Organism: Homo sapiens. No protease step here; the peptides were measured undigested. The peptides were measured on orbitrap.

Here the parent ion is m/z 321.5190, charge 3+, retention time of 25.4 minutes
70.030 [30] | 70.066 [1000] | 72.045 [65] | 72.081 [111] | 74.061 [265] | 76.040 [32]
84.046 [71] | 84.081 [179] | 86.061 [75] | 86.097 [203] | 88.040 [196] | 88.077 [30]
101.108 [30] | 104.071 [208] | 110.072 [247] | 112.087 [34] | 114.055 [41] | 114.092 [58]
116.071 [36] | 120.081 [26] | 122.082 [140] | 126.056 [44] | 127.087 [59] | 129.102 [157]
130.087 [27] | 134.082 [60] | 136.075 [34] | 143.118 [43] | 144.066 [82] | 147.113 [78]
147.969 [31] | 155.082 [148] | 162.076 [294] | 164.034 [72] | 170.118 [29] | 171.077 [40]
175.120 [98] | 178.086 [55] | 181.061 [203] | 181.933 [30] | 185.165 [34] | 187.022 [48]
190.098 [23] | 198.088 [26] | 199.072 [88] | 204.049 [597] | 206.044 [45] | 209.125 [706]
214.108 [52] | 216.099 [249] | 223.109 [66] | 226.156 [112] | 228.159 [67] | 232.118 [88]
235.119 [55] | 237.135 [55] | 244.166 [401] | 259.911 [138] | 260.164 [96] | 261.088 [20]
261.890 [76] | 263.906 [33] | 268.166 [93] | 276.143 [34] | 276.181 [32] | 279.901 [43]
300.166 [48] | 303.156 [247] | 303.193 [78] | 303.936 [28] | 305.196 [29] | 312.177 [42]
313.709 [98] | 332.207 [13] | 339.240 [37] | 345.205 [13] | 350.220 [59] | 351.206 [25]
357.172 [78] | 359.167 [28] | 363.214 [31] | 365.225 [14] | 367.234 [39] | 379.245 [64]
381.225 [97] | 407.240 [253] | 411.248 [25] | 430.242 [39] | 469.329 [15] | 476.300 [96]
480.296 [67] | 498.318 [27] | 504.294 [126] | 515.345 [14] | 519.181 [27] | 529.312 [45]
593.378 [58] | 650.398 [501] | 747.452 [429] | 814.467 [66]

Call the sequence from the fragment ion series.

The precursor at m/z 321.5190 with charge 3+ has a neutral mass of 961.535 Da.

y ladder (C-terminus first), start = water + proton (19.018):
y1 147.113: +128.095 = K
y2 244.166: +97.053 = P
y3 381.225: +137.059 = H
y4 480.296: +99.071 = V
y5 593.378: +113.082 = L/I
y6 650.398: +57.020 = G
y7 747.452: +97.054 = P
Difference between MH+ and the last y ion: 215.09 = a gap that could be N + T, or Q + S

That gives [215.09]PGLVHPK; these steps do not settle the rest. Any L could be I.

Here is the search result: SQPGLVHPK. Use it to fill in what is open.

215.09 = SQ (calculated 215.091)
Its calculated mass is 961.535 Da, and the precursor gives 961.535.

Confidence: almost certain, 99%
Peak assignments: {"70.066": "P immonium", "72.081": "V immonium", "74.061": "y1++", "84.046": "Q-NH3 immonium", "84.081": "K-NH3 immonium", "86.097": "L/I immonium", "101.108": "K immonium", "110.072": "H immonium", "129.102": "y1-H2O+", "130.087": "y1-NH3+", "147.113": "y1+", "198.088": "b2-H2O+", "199.072": "b2-NH3+", "216.099": "b2+", "226.156": "y2-H2O+", "244.166": "y2+", "268.166": "internal-PGL", "350.220": "internal-LVH", "363.214": "y3-H2O+", "367.234": "internal-PGLV", "381.225": "y3+", "407.240": "internal-GLVH", "480.296": "y4+", "504.294": "internal-PGLVH", "593.378": "y5+", "650.398": "y6+", "747.452": "y7+"}